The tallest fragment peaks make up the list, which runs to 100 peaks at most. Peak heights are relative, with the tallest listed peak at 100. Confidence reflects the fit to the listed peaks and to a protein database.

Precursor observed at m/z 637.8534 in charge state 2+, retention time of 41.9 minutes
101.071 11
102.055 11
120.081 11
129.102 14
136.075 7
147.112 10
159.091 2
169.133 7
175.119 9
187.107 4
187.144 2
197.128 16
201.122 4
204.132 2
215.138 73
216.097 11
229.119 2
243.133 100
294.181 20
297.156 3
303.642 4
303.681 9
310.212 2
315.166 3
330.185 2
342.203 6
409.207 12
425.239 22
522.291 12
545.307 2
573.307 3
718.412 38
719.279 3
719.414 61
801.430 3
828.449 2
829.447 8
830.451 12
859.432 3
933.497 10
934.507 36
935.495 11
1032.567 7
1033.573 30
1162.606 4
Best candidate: LEVSQPVLDFK (confidence 99%)
Modified residues: none
Formula: C59H95N13O18
Precursor mass error: +0.3 ppm
Share of listed intensity explained: 67%
Bond coverage: 7 of 10
Order not shown by the fragments: L1-E2, S4-Q5, P6-V7
What each peak is: 147.112 -> y1, 294.181 -> y2, 409.207 -> y3, 522.291 -> y4, 718.412 -> y6, 933.497 -> y8, 1032.567 -> y9, 243.133 -> b2, 342.203 -> b3, 129.102 -> y1-H2O, 829.447 -> y7-NH3, 215.138 -> a2, 169.133 -> internal-PV-CO, 187.107 -> internal-VS, 197.128 -> internal-PV, 201.122 -> internal-EV-CO, 216.097 -> internal-SQ, 229.119 -> internal-EV, 297.156 -> internal-VSQ-H2O, 310.212 -> internal-PVL, 315.166 -> internal-VSQ, 425.239 -> internal-PVLD, 101.071 -> imm. Q, 102.055 -> imm. E, 120.081 -> imm. F

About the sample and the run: The sample analysed here came from Burkholderia sp. H5.7(2011). Sample conditions: strain: SRS-46; genome: SAMN08567954; material: cells; treatment: untreated (no uranium); dose: 0 µM uranium; time: 1 day; medium: 4 M medium with 0.04% yeast extract. Enzymatic digestion was performed using trypsin. Data were collected on Q Exactive.